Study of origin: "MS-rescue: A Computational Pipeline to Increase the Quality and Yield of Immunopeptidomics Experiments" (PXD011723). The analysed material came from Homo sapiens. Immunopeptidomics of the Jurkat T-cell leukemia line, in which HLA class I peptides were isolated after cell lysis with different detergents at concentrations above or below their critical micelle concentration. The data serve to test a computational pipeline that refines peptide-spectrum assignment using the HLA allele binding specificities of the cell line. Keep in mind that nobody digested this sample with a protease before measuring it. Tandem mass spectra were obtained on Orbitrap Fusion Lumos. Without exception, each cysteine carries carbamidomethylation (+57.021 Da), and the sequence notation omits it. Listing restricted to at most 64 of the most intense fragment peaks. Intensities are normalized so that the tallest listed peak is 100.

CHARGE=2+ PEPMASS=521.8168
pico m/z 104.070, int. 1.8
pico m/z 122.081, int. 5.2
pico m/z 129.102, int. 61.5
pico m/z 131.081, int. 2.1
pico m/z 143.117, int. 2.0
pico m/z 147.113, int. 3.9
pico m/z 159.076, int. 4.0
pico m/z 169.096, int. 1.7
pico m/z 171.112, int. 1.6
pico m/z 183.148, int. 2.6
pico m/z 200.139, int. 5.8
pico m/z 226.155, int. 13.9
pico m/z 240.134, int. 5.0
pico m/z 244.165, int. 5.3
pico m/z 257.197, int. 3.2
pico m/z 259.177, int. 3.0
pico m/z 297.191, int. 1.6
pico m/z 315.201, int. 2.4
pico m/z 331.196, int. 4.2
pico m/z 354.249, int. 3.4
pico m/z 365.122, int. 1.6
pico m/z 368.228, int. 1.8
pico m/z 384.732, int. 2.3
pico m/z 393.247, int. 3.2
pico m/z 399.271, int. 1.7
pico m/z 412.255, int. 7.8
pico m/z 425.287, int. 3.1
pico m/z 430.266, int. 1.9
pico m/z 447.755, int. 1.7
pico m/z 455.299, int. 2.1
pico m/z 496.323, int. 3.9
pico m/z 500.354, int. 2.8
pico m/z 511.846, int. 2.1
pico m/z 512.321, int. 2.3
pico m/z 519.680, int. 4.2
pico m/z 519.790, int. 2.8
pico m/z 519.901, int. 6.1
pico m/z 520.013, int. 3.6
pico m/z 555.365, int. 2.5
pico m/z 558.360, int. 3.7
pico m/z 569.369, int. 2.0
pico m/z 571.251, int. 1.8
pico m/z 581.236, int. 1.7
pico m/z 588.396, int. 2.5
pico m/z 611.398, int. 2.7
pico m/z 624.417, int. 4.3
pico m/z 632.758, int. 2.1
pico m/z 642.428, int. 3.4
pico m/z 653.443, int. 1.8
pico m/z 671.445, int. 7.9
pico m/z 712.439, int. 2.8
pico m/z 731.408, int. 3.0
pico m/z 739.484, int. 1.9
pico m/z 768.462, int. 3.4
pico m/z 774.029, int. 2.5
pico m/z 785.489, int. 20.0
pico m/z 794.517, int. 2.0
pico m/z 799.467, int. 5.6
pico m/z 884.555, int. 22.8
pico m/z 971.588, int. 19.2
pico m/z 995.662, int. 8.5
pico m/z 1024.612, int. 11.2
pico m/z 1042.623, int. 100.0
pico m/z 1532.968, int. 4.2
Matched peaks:
m/z 129.102: y1-H2O
m/z 131.081: a2
m/z 147.113: y1
m/z 159.076: b2
m/z 226.155: y2-H2O
m/z 240.134: b3-H2O
m/z 244.165: y2
m/z 297.191: int(KVS-H2O)
m/z 315.201: int(KVS)
m/z 331.196: y3
m/z 384.732: y7-NH3(2+)
m/z 393.247: y7(2+)
m/z 412.255: y4-H2O
m/z 430.266: y4
m/z 455.299: int(VNLK)
m/z 558.360: y5
m/z 671.445: y6
m/z 712.439: b7
m/z 768.462: y7-NH3
m/z 785.489: y7
m/z 799.467: b8
m/z 884.555: y8
m/z 971.588: y9
m/z 1042.623: p
Peptide call: ASVNLKVSPK (confident)
Modified residues: none
Precursor mass error: +0.8 ppm
Explained intensity: 71%
Bonds covered: 9 of 9
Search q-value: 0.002
Source protein: PC4 and SFRS1-interacting protein (PSIP1, O75475)
Residues: 170-179
Species: Homo sapiens
Measured neutral mass: 1041.619 Da
Order taken from the database: none